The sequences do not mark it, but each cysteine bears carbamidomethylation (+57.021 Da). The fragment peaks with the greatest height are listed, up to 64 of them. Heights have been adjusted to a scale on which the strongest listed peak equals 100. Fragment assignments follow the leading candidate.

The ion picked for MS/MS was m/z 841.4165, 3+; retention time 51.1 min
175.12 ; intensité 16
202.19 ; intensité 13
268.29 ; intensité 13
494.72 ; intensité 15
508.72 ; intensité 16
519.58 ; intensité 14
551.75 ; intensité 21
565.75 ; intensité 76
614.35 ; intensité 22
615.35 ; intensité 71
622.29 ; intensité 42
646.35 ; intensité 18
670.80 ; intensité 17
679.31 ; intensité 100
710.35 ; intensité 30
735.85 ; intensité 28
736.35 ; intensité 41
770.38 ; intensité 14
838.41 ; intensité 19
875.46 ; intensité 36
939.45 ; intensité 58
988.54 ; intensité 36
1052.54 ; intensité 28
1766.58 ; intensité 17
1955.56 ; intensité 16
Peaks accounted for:
175.12 y1
508.72 b8 2+
565.75 b9 2+
622.29 b10 2+
670.80 b11-NH3 2+
679.31 b11 2+
710.35 y6
735.85 b12 2+
736.35 b12 2+ isotope
838.41 y7
875.46 y8-CH4SO
939.45 y8
988.54 y9-CH4SO
1052.54 y9
Sequences that fit: {"RESLHDDYNLNIITQTTSM[+15.9949]VR": "very likely, 90%"}
Modified residues: oxidation on M19
Chemical formula: C105H172N32O38S
Monoisotopic mass: 2521.2231 Da
Precursor error: +1.8 ppm
Bonds covered: 9 of 20
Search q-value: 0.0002
Protein match: Nephrocystin 3-like N-terminal domain-containing protein (ASPBRDRAFT_162737, A0A1L9U5M6)
Position in protein: 1662-1682
Species: Aspergillus brasiliensis
Observed mass: 2521.228 Da
Order not fixed by the main ion series: R1-Y8, T16-V20

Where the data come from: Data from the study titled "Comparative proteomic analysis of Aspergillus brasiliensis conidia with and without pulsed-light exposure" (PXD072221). The sample analysed here came from Aspergillus brasiliensis CBS 101740. Shotgun proteomics compared Aspergillus brasiliensis conidia exposed to a high-fluence pulsed-light treatment (xenon lamp) with untreated conidia, to assess molecular alterations such as oxidative damage. Four biological replicates per condition, label-free. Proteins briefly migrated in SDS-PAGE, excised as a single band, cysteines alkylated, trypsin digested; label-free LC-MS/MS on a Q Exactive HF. Recorded for this sample: strain: CBS 101740; material: conidia; treatment: pulsed light; dose: 1.24 J/cm2. The proteins underwent trypsin digestion. MS/MS acquired on Q Exactive HF.